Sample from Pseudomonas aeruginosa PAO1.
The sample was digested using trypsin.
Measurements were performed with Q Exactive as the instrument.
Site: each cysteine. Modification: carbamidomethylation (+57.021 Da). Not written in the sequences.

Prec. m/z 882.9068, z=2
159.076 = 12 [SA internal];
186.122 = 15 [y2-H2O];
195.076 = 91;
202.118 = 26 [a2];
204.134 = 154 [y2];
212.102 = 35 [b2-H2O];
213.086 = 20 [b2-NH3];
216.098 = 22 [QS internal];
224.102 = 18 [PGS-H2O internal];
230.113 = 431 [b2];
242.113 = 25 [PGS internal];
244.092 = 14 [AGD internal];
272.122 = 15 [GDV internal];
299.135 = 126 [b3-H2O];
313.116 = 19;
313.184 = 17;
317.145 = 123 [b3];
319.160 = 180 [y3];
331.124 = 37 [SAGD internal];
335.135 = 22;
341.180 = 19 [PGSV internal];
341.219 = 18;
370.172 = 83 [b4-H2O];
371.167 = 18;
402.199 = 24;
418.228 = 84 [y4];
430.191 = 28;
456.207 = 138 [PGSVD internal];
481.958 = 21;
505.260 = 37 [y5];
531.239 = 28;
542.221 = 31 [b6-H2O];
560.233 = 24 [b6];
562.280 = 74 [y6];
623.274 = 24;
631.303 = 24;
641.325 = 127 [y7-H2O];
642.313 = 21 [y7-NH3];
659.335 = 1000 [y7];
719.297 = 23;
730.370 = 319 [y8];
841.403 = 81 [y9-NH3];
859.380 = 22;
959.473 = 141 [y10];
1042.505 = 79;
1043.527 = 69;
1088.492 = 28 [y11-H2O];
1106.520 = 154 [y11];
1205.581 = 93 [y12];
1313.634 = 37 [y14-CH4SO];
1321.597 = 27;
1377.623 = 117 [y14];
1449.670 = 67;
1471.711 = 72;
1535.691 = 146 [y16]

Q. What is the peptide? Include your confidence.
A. TQSAGDVM[Oxidation]TQAPGSVDGK (prob. 0.99)